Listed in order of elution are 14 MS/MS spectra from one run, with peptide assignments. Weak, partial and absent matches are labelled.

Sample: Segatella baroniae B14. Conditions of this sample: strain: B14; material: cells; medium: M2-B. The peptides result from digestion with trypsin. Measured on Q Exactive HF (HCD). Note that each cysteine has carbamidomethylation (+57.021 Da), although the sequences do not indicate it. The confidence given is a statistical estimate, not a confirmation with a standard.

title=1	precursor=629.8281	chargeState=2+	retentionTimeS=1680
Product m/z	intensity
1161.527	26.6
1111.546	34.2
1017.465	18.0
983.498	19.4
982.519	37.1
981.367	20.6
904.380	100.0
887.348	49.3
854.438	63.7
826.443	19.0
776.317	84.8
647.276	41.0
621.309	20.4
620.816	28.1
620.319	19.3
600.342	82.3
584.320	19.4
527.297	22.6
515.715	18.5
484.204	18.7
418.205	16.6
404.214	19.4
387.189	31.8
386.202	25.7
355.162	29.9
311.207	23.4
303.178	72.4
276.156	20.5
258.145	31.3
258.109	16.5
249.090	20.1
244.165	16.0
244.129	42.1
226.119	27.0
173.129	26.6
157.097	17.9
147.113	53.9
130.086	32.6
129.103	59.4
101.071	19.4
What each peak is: 147.11 [y1], 276.16 [y2], 404.21 [y3], 527.30 [b5], 854.44 [b8], 1111.55 [b10], 129.10 [y1-H2O], 130.09 [y1-NH3], 258.15 [y2-H2O], 386.20 [y3-H2O], 387.19 [y3-NH3], 826.44 [y7-H2O], 620.32 [p-H2O++], 620.82 [p-NH3++], 258.11 [internal GEA], 355.16 [internal PEQ], 484.20 [internal PEQE], 101.07 [imm(Q)]
ID: RGEALTPEQEK with an M+1 precursor - probable
Explained intensity: 41%
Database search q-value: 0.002

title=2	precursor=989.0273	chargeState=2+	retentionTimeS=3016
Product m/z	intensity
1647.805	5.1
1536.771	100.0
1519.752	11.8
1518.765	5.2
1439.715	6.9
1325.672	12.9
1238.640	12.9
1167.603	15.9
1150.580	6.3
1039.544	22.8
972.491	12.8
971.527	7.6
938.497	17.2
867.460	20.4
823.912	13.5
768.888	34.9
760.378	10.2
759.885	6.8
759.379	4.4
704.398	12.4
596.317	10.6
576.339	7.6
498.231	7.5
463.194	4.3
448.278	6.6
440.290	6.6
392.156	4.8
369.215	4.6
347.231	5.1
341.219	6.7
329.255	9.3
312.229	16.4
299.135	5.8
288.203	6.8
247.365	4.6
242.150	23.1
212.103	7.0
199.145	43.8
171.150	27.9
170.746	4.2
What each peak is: 347.23 [y3], 448.28 [y4], 576.34 [y5], 704.40 [y6], 867.46 [y7], 938.50 [y8], 1039.54 [y9], 1167.60 [y10], 1238.64 [y11], 1325.67 [y12], 1439.72 [y13], 1536.77 [y14], 768.89 [y14++], 199.15 [b2], 312.23 [b3], 440.29 [b4], 1150.58 [y10-NH3], 1518.77 [y14-H2O], 1519.75 [y14-NH3], 759.89 [y14-H2O++], 760.38 [y14-NH3++], 1647.81 [y15-NH3], 823.91 [y15-H2O++], 171.15 [a2], 212.10 [internal PN], 242.15 [internal LQ], 299.14 [internal PNS], 341.22 [internal VLQ], 498.23 [internal PNSAQ]
ID: VVLQPNSAQTAYQQTTVK with an M+1 precursor - secure
Explained intensity: 87%
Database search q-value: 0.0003

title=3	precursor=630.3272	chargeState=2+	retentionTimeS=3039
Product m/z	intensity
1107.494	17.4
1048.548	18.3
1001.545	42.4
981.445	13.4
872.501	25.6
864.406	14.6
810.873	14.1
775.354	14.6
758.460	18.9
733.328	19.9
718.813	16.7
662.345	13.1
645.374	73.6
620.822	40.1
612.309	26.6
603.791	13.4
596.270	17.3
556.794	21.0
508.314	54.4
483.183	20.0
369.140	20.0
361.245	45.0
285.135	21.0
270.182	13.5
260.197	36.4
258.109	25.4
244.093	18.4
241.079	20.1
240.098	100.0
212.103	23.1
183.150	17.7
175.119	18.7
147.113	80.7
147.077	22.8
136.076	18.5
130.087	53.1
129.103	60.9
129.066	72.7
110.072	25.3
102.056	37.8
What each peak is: 147.11 [y1], 260.20 [y2], 361.25 [y3], 508.31 [y4], 645.37 [y5], 758.46 [y6], 872.50 [y7], 1001.55 [y8], 258.11 [b2], 129.10 [y1-H2O], 130.09 [y1-NH3], 556.79 [y9-NH3++], 240.10 [b2-H2O], 241.08 [b2-NH3], 369.14 [b3-H2O], 483.18 [b4-H2O], 596.27 [b5-H2O], 733.33 [b6-H2O], 981.45 [b8-H2O], 102.06 [a1], 620.82 [p-H2O++], 244.09 [internal EN], 285.14 [internal HF], 110.07 [imm(H)]
ID: EQENIHFTLK with an M+1 precursor - secure
Explained intensity: 73%
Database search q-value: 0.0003

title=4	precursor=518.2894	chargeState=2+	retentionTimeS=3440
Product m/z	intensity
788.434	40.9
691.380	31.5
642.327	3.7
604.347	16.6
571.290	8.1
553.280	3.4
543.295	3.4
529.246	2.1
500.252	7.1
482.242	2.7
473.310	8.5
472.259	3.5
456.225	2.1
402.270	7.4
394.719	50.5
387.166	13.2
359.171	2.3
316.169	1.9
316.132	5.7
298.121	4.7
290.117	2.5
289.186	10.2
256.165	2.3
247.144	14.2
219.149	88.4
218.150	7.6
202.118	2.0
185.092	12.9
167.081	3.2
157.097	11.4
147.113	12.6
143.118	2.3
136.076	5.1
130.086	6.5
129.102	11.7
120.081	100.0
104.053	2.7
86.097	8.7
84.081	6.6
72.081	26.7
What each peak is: 147.11 [y1], 218.15 [y2], 289.19 [y3], 402.27 [y4], 473.31 [y5], 604.35 [y6], 691.38 [y7], 788.43 [y8], 394.72 [y8++], 247.14 [b2], 129.10 [y1-H2O], 130.09 [y1-NH3], 219.15 [a2], 157.10 [internal PS-CO], 167.08 [internal PS-H2O], 185.09 [internal PS], 256.17 [internal ALA], 290.12 [internal SMA], 298.12 [internal PSM-H2O], 316.13 [internal PSM], 316.17 [internal MAL], 387.17 [internal PSMA], 500.25 [internal PSMAL], 571.29 [internal PSMALA], 72.08 [imm(V)], 84.08 [imm(K-NH3)], 86.10 [imm(L/I)], 104.05 [imm(M)], 120.08 [imm(F)]
ID: FVPSMALAAK with an M+1 precursor - secure
Explained intensity: 94%
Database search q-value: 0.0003

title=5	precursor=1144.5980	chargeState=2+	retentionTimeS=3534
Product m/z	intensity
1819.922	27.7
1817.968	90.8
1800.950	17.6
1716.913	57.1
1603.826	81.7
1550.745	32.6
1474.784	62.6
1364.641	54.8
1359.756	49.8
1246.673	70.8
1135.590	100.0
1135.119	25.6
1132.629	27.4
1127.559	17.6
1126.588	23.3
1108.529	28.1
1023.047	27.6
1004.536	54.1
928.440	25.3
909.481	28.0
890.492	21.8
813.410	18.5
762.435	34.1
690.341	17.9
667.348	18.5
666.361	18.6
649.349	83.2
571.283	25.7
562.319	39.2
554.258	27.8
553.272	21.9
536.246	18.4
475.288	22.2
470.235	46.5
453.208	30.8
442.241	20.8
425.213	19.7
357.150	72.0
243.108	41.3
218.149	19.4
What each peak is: 218.15 [y2], 475.29 [y5], 562.32 [y6], 649.35 [y7], 762.44 [y8], 890.49 [y9], 1004.54 [y10], 1132.63 [y11], 1246.67 [y12], 1359.76 [y13], 1474.78 [y14], 1603.83 [y15], 1716.91 [y16], 1817.97 [y17], 909.48 [y17++], 1023.05 [y19++], 243.11 [b3], 357.15 [b4], 470.24 [b5], 571.28 [b6], 813.41 [b8], 928.44 [b9], 453.21 [b5-NH3], 553.27 [b6-H2O], 554.26 [b6-NH3], 666.36 [b7-H2O], 442.24 [a5], 1135.59 [p-NH3++]
ID: NGANITLEDINKNQLSSGSLAK with an M+1 precursor - secure
Explained intensity: 80%
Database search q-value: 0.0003

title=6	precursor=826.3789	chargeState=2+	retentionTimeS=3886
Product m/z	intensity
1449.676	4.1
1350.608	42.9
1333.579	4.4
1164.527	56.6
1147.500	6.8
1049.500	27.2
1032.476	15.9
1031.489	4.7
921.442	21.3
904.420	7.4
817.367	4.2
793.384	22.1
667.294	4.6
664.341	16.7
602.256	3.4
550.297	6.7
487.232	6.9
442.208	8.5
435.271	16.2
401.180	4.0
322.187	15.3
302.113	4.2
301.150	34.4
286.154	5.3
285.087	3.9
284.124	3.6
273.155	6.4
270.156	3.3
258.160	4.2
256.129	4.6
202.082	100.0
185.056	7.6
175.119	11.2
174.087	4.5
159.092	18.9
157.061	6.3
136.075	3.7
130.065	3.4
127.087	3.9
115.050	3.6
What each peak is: 175.12 [y1], 322.19 [y2], 435.27 [y3], 550.30 [y4], 664.34 [y5], 793.38 [y6], 921.44 [y7], 1049.50 [y8], 1164.53 [y9], 1350.61 [y10], 1449.68 [y11], 202.08 [b2], 301.15 [b3], 487.23 [b4], 602.26 [b5], 904.42 [y7-NH3], 1031.49 [y8-H2O], 1032.48 [y8-NH3], 1147.50 [y9-NH3], 1333.58 [y10-NH3], 667.29 [y10-NH3++], 185.06 [b2-NH3], 284.12 [b3-NH3], 174.09 [a2], 273.16 [a3], 817.37 [p-NH3++], 258.16 [internal VW-CO], 286.15 [internal VW], 302.11 [internal WD], 401.18 [internal VWD], 159.09 [imm(W)]
ID: SNVWDQQENDIFR with an M+1 precursor - secure
Explained intensity: 92%
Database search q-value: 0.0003

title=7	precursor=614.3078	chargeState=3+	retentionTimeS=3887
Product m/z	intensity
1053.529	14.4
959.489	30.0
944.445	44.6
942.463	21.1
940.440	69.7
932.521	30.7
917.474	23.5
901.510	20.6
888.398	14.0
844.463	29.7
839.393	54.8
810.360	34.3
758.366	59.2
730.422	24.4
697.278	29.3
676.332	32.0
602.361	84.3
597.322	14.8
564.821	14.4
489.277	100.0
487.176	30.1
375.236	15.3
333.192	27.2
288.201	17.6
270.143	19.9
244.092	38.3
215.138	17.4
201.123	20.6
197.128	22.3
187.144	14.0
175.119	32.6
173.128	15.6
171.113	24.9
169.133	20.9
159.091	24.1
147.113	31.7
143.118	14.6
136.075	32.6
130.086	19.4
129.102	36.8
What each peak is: 147.11 [y1], 917.47 [y8], 201.12 [b2], 697.28 [b6], 810.36 [b7], 129.10 [y1-H2O], 130.09 [y1-NH3], 173.13 [a2]
ID: SLHEDDLIPEALNVM[Oxidation]K with an M+1 precursor - favoured

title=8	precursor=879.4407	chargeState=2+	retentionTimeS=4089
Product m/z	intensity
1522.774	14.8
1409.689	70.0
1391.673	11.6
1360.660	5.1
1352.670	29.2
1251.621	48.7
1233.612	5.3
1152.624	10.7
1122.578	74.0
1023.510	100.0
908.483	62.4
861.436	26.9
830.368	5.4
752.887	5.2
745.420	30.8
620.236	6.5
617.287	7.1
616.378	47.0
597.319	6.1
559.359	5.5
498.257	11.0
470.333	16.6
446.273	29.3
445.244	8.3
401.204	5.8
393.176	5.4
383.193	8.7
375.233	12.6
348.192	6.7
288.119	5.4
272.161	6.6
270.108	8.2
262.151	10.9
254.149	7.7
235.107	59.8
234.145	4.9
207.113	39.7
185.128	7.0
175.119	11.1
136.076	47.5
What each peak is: 175.12 [y1], 262.15 [y2], 375.23 [y3], 446.27 [y4], 559.36 [y5], 616.38 [y6], 745.42 [y7], 908.48 [y8], 1023.51 [y9], 1122.58 [y10], 1251.62 [y11], 1352.67 [y12], 1409.69 [y13], 1522.77 [y14], 235.11 [b2], 348.19 [b3], 1233.61 [y11-H2O], 1391.67 [y13-H2O], 752.89 [y14-H2O++], 617.29 [b6-H2O], 207.11 [a2], 185.13 [internal AL], 254.15 [internal LGT-H2O], 270.11 [internal GTE-H2O], 272.16 [internal LGT], 288.12 [internal GTE], 401.20 [internal LGTE], 136.08 [imm(Y)]
ID: YALGTEVDYEGIALSR with an M+1 precursor - secure
Explained intensity: 87%
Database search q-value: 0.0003

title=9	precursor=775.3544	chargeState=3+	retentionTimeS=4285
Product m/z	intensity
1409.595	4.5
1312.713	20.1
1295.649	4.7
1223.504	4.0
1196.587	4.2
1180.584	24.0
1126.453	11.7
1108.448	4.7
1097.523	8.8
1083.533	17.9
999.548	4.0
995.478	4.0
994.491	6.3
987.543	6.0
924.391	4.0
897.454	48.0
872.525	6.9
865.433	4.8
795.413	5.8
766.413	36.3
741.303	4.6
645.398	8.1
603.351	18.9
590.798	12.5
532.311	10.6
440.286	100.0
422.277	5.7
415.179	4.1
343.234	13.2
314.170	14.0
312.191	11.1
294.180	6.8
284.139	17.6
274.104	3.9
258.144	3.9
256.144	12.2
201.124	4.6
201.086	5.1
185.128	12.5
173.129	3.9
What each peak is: 343.23 [y3], 440.29 [y4], 603.35 [y5], 766.41 [y6], 897.45 [y7], 1196.59 [y9], 185.13 [b2], 314.17 [b3], 924.39 [b9], 1126.45 [b11], 1223.50 [b12], 422.28 [y4-H2O], 1108.45 [b11-H2O], 201.09 [internal AE], 274.10 [internal SAD], 294.18 [internal PPV]
ID: LAEYSSSADSDPW[Oxidation]MYYPPVK with an M+2 precursor - uncertain or LAEYSSSADSDP[Oxidation]WMYYPPVK with an M+2 precursor - uncertain

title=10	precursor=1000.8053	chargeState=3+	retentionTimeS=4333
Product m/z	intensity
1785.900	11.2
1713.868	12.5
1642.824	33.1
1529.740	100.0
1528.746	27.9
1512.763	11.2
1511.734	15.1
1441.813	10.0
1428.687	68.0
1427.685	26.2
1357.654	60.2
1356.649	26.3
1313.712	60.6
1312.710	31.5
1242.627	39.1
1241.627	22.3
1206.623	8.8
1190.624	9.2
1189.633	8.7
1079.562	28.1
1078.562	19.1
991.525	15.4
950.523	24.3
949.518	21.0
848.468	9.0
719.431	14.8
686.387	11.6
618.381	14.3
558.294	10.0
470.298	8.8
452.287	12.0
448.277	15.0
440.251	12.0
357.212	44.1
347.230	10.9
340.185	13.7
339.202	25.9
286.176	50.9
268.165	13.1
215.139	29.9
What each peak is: none made
ID: no peptide assigned

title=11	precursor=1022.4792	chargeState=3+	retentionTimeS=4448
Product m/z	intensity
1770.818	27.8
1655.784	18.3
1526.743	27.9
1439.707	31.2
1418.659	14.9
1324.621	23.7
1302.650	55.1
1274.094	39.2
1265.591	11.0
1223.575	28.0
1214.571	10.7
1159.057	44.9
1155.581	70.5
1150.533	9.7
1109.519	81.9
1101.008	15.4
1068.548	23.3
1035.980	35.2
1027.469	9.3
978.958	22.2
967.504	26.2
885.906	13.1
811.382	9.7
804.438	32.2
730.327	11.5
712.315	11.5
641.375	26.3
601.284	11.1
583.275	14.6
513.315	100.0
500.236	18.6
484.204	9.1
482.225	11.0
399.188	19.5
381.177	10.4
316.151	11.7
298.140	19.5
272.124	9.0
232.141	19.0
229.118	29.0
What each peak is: 232.14 [y2], 513.32 [y5], 641.38 [y6], 804.44 [y7], 967.50 [y8], 1068.55 [y9], 1155.58 [y10], 1302.65 [y11], 1439.71 [y12], 1526.74 [y13], 1655.78 [y14], 1770.82 [y15], 885.91 [y15++], 978.96 [y17++], 1035.98 [y18++], 1109.52 [y19++], 1159.06 [y20++], 1223.58 [y21++], 1274.09 [y22++], 1324.62 [y23++], 1418.66 [y25++], 229.12 [b2], 316.15 [b3], 1027.47 [y18-NH3++], 1101.01 [y19-NH3++], 1150.53 [y20-NH3++], 1214.57 [y21-H2O++], 1265.59 [y22-NH3++], 298.14 [b3-H2O], 399.19 [b4-H2O], 500.24 [b5-H2O], 601.28 [b6-H2O], 730.33 [b7-H2O]
ID: DLSTTTEVFNSVDESHFSTYYQPAIGR with an M+1 precursor - secure
Explained intensity: 93%
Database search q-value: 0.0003

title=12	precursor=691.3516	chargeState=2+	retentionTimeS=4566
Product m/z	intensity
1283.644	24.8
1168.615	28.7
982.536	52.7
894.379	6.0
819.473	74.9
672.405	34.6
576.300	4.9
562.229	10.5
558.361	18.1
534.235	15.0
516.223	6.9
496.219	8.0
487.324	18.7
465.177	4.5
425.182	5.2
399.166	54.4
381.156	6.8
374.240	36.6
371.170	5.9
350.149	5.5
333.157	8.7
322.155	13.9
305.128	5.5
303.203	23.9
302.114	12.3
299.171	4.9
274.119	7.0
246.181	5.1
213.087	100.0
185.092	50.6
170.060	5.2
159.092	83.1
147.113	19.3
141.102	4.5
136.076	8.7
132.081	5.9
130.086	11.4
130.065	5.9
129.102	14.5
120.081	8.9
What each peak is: 487.32 [y5], 558.36 [y6], 672.41 [y7], 894.38 [b8], 136.08 [imm(Y)]
ID: ISESYENAKGVAI with an M+1 precursor - favoured

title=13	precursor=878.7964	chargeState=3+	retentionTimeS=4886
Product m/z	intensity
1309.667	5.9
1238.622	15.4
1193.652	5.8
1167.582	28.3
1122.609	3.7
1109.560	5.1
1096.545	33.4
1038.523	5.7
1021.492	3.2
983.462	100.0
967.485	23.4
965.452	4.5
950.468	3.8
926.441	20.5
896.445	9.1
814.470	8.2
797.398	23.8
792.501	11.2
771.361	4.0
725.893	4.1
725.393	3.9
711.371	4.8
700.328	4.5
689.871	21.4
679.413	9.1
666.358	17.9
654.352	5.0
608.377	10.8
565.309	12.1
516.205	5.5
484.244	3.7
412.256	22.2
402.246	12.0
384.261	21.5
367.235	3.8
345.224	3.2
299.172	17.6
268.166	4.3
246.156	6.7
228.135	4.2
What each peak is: 246.16 [y2], 345.22 [y3], 402.25 [y4], 565.31 [y5], 666.36 [y6], 797.40 [y7], 926.44 [y8], 983.46 [y9], 1096.55 [y10], 1167.58 [y11], 1238.62 [y12], 1309.67 [y13], 299.17 [b4], 412.26 [b5], 965.45 [y9-H2O], 384.26 [a5], 228.14 [internal LGG]
ID: ALGGLP[Oxidation]VALTNDANAAALGEMTYGVAR with an M+2 precursor - probable
Explained intensity: 68%

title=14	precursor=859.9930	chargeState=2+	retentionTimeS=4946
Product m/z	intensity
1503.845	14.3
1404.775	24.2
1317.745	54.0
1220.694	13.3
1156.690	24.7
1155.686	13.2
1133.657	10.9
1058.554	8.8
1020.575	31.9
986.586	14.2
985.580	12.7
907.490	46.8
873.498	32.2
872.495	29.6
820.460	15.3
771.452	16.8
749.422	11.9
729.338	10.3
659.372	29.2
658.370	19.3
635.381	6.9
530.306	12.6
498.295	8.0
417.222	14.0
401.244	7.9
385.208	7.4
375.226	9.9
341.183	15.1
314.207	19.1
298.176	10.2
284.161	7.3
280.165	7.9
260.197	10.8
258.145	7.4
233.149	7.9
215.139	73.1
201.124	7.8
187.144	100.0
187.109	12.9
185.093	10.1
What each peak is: 260.20 [y2], 375.23 [y3], 635.38 [y5], 749.42 [y6], 820.46 [y7], 907.49 [y8], 1020.58 [y9], 1133.66 [y10], 1220.69 [y11], 1317.75 [y12], 659.37 [y12++], 1404.78 [y13], 1503.85 [y14], 215.14 [b2], 314.21 [b3], 401.24 [b4], 498.30 [b5], 187.14 [a2], 185.09 [internal SP], 187.11 [internal VS], 201.12 [internal SL], 280.17 [internal PSL-H2O], 284.16 [internal VSP], 298.18 [internal PSL], 385.21 [internal SPSL]
ID: TIVSPSLLSANFIDLK with an M+1 precursor - secure
Explained intensity: 70%
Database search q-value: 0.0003